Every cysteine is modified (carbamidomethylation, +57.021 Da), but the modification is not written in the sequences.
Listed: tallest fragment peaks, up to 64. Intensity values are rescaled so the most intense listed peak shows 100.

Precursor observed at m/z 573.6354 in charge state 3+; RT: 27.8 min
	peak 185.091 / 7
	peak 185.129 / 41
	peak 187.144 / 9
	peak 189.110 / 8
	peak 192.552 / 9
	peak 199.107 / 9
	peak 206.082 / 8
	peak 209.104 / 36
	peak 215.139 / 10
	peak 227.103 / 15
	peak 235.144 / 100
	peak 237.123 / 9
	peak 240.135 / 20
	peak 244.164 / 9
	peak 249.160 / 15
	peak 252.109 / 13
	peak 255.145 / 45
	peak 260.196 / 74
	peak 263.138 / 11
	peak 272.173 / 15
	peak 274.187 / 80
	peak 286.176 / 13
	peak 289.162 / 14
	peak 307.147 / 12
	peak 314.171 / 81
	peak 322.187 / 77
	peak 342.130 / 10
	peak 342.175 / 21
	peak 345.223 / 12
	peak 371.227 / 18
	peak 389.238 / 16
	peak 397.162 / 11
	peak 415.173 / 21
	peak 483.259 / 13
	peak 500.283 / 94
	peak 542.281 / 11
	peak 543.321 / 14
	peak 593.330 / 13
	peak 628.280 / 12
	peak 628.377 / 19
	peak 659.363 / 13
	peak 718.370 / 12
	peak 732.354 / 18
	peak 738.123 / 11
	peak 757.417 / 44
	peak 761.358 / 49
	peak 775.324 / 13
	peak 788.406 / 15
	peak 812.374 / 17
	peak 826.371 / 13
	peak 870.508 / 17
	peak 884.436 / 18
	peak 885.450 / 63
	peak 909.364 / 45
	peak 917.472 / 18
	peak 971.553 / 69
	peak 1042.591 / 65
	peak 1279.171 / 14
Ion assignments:
y2: 274.187
y4: 500.283
y5: 628.377
y6: 757.417
y7: 870.508
y8: 971.553
y9: 1042.591
b2: 263.138
y4-NH3: 483.259
a2: 235.144
internal-ATL: 286.176
internal-LEK: 371.227
internal-YNH: 415.173
What it could be:
* YVYNHATLEKPEVR 99%
PTMs: none
Formula: C78H119N21O23
Mass error: +3.3 ppm
Matched intensity: 37%
Bonds covered: 8 of 13
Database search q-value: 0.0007
Taxon: Leishmania mexicana
Measured neutral mass: 1717.884 Da
Residues the ladder does not order: Y1-V2, Y3-H5, P11-E12, V13-R14

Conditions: Sample species: Leishmania mexicana MHOM/GT/2001/U1103. Experimental condition: strain: MHOM/GT/2001/U1103 Cas9 T7; material: flagellar skeletons (axonemes) of promastigotes; genotype: parental (Cas9 T7); extract: detergent- and salt-insoluble flagellar skeleton fraction. Peptides were produced with trypsin as the protease. Recorded with HCD fragmentation (instrument: Q Exactive).